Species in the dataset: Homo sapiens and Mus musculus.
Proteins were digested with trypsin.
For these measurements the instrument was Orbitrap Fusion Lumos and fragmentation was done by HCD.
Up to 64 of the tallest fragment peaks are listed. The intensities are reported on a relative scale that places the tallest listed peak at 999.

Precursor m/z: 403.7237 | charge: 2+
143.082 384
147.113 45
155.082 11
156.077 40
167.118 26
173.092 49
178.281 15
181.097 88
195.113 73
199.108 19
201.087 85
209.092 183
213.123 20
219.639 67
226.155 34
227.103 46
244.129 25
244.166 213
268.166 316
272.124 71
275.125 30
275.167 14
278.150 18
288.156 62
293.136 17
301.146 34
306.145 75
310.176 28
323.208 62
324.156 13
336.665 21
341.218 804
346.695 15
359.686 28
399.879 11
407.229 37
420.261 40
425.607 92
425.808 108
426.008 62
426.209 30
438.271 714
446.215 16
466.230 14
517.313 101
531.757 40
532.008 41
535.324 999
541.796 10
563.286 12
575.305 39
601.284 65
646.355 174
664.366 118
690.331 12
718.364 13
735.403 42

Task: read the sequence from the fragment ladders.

Precursor: m/z 403.7237; charge: 2+; neutral mass: 805.433 Da.

Series: y; read from: C-terminus; start: water plus a proton (19.018):
y1 147.113: +128.095 = K
y2 244.166: +97.053 = P
y3 341.218: +97.052 = P
y4 438.271: +97.053 = P
y5 535.324: +97.053 = P
y6 664.366: +129.042 = E
y7 735.403: +71.037 = A
Last y -> MH+ (whole peptide): 71.04 = A

b ions in order from the N-terminus, measured from a proton (1.007):
b2 143.082: +142.075 = tentatively A + A
b3 272.124: +129.042 = E
b5 466.230: +194.106 = tentatively P + P
b6 563.286: +97.056 = P
(MH+ - H2O) less the final b ion: 225.14 = possibly K + P

AAEPPPPK is the matched peptide, and its calculated mass is 805.433 Da.

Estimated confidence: 0.99
Identified fragments: 147.113: y1, 244.166: y2, 341.218: y3, 438.271: y4, 219.639: y4++, 535.324: y5, 268.166: y5++, 664.366: y6, 735.403: y7, 143.082: b2, 272.124: b3, 466.230: b5, 563.286: b6, 226.155: y2-H2O, 323.208: y3-H2O, 420.261: y4-H2O, 646.355: y6-H2O, 244.129: a3, 167.118: int(PP-CO), 173.092: int(AE-CO), 195.113: int(PP), 199.108: int(EP-CO), 201.087: int(AE), 209.092: int(EP-H2O), 227.103: int(EP), 306.145: int(EPP-H2O), 324.156: int(EPP)